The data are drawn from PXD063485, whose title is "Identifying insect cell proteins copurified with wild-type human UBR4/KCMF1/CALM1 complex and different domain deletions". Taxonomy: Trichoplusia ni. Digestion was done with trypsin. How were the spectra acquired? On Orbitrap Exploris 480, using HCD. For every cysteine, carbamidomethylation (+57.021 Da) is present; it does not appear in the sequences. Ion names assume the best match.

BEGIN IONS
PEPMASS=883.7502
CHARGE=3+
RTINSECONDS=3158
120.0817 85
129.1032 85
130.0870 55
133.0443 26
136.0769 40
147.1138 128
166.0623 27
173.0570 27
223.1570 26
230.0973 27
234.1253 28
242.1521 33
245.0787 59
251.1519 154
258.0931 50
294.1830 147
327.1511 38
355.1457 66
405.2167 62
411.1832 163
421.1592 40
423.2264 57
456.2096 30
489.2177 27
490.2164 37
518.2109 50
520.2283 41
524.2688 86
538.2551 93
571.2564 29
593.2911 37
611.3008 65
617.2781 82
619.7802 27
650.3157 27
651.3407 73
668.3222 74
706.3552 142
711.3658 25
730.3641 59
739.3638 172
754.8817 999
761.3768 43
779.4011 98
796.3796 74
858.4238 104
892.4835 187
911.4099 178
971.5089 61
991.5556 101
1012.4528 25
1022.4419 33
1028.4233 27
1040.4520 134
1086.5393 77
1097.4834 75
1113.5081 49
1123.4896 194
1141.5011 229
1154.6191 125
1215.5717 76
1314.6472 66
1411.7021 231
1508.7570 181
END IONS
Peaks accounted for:
- immonium F, 120.0817
- y1-H2O, 129.1032
- y1-NH3, 130.0870
- immonium C(cam), 133.0443
- immonium Y, 136.0769
- y1, 147.1138
- internal GD, 173.0570
- a2, 223.1570
- internal PC-CO, 230.0973
- internal LQ, 242.1521
- internal DE, 245.0787
- b2, 251.1519
- internal PC, 258.0931
- y2, 294.1830
- internal PPC, 355.1457
- y3-H2O, 405.2167
- b3, 411.1832
- internal PCY, 421.1592
- y3, 423.2264
- b9(2+), 456.2096
- internal PPCY, 518.2109
- internal PCYV, 520.2283
- b4, 524.2688
- y4, 538.2551
- b11(2+), 571.2564
- b5-H2O, 593.2911
- b5, 611.3008
- internal PPCYV, 617.2781
- b12(2+), 619.7802
- b6-H2O, 650.3157
- y5, 651.3407
- b6, 668.3222
- y11(2+), 706.3552
- a7, 711.3658
- internal PPCYVL, 730.3641
- b7, 739.3638
- y12(2+), 754.8817
- y6, 779.4011
- b8, 796.3796
- y7, 892.4835
- b9, 911.4099
- y8, 991.5556
- a10, 1012.4528
- b10-H2O, 1022.4419
- b10, 1040.4520
- a11, 1113.5081
- b11-H2O, 1123.4896
- b11, 1141.5011
- y9, 1154.6191
- y10, 1314.6472
- y11, 1411.7021
- y12, 1508.7570
First choice: LHCLSGAGDETPPCYVLQIDEFK - firm, 99%
PTMs: only the fixed ones; Chemical formula: C116H177N29O38S2; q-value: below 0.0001; Order not shown by the fragments: L1-H2